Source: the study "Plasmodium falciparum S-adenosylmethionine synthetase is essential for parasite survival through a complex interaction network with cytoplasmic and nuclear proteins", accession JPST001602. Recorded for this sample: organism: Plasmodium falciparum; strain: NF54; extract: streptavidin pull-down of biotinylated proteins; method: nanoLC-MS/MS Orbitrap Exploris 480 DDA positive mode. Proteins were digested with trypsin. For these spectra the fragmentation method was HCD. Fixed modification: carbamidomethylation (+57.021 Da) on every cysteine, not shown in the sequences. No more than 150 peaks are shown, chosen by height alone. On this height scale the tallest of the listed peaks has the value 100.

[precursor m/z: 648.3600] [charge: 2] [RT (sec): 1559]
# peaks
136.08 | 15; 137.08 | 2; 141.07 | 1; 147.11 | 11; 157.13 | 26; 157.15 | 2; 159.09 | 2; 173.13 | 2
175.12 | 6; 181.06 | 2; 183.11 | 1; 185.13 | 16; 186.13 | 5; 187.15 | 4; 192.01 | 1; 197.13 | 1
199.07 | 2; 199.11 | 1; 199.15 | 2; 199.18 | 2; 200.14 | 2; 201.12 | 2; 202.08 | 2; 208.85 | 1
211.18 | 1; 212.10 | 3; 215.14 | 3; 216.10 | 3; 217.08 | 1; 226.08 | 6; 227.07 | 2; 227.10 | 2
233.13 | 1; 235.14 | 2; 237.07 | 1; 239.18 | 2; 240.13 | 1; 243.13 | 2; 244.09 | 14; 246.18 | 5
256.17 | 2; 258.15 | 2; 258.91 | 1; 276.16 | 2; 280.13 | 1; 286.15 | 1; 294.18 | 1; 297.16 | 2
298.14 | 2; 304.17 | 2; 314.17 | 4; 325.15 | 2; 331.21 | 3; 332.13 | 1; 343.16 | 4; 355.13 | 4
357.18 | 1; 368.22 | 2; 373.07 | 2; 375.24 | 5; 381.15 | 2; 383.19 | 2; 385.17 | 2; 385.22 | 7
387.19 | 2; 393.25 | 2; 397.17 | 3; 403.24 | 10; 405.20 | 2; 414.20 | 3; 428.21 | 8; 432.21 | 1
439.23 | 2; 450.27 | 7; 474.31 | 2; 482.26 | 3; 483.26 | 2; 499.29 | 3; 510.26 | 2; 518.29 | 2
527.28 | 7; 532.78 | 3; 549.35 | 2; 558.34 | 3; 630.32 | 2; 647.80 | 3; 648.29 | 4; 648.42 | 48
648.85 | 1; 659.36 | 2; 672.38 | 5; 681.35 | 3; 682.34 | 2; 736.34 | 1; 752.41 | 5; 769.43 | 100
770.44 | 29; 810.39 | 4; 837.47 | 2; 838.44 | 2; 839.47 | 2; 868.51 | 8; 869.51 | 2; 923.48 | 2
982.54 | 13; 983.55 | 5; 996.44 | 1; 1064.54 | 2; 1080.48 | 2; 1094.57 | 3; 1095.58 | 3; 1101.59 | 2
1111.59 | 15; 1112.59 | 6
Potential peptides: {"AIENVPNLNGVR": "99%"}
Elemental formula: C55H94N18O18 | Calculated mass: 1294.6993 Da | Intensity explained: 56% | Residues whose order the peaks leave open: A1-I2, L8-N9, G10-V11
Peak annotations: y7 (769.43) | y7 M+1 (770.44) | a2 (157.13) | b2 (185.13) | y10 (1111.59) | EN internal (244.09) | y9 (982.54) | y8 (868.51) | b4 (428.21) | y7²⁺ (385.22) | b5 (527.28) | y1 (175.12) | EN-H2O internal (226.08) | y10 M+1 (1112.59) | y9 M+1 (983.55) | y7-NH3 (752.41) | y6 (672.38) | ENV internal (343.16) | b3 (314.17) | PN internal (212.10) | EN-CO internal (216.10) | y10-NH3 (1094.57) | IE-CO internal (215.14) | y10-NH3 M+1 (1095.58) | y5 (558.34) | a5 (499.29) | y3 (331.21) | b5-NH3 (510.26) | IE internal (243.13) | y8 M+1 (869.51) | PNLN internal (439.23) | ENV-H2O internal (325.15) | VP internal (197.13) | IEN internal (357.18)